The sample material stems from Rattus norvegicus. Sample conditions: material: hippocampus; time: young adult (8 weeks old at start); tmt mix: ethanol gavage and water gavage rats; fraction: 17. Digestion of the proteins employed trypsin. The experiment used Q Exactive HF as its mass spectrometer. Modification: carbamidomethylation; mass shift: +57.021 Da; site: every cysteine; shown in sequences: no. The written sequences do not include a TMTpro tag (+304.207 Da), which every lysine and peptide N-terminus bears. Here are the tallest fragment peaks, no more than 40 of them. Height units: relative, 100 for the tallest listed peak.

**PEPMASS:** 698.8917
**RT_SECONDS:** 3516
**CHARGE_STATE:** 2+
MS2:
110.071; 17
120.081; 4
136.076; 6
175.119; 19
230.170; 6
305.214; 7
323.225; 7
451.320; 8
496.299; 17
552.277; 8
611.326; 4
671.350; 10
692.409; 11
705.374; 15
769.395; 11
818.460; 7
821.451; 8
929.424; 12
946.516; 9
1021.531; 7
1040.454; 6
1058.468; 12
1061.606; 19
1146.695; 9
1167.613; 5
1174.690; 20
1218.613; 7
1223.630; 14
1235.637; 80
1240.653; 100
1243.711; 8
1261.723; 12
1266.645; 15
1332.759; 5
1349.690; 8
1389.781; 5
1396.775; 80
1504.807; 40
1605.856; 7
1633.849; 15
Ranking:
1) AAEELQYLR - 0.90
PTMs: only the fixed ones | Precursor mass error: +0.4 ppm | Explained intensity: 26% | Cleavages seen: 6 of 8 | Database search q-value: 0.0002
Identified fragments: precursor at 1396.775, y1 at 175.119, b4 at 705.374, y5 at 692.409, b6 at 946.516, y6 at 821.451, b5 at 818.460, tag ion at 305.214, y8 at 1021.531, imm Y at 136.076